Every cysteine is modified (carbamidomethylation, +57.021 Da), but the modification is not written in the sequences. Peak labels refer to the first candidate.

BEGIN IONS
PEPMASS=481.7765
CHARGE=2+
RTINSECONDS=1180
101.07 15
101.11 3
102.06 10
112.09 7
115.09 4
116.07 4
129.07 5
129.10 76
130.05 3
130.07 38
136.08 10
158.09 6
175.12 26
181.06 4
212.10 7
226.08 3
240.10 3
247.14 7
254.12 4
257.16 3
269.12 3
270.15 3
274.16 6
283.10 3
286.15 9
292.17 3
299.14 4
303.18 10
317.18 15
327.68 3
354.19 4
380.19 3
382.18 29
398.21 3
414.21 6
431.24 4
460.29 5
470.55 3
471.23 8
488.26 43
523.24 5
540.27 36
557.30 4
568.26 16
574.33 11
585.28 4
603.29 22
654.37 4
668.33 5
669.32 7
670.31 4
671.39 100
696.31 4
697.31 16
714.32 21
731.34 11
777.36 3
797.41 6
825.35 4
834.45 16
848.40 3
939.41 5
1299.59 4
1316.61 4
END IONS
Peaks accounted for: a1 at 101.11 | imm R-NH3 at 112.09 | imm Y at 136.08 | y1-NH3 at 158.09 | y1 at 175.12 | y2-NH3 at 257.16 | b2-H2O at 274.16 | b2 at 292.17 | int(PNS) at 299.14 | y6-NH3++ at 327.68 | int(PNSV) at 398.21 | y4 at 460.29 | y5-NH3 at 557.30 | y5 at 574.33 | y6-NH3 at 654.37 | y6 at 671.39 | y7 at 834.45
Possible identities:
* KYPNSVVR | very strong
Chemical formula: C43H71N13O12; Calculated monoisotopic mass: 961.5345 Da; Error: +4.1 ppm; Intensity explained: 30%; Neutral mass: 961.538 Da
Probable co-eluting peptide: QNRWEQDGQQR [z=3] - y2 at 303.18 | y3 at 431.24 | y4 at 488.26 | y5 at 603.29 | y6 at 731.34 | y10 at 1316.61

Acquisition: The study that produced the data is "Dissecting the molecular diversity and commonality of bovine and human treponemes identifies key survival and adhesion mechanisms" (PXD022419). The sample: material: cell pellet. Enzymatic digestion was performed using trypsin. Mass spectrometer: Q Exactive.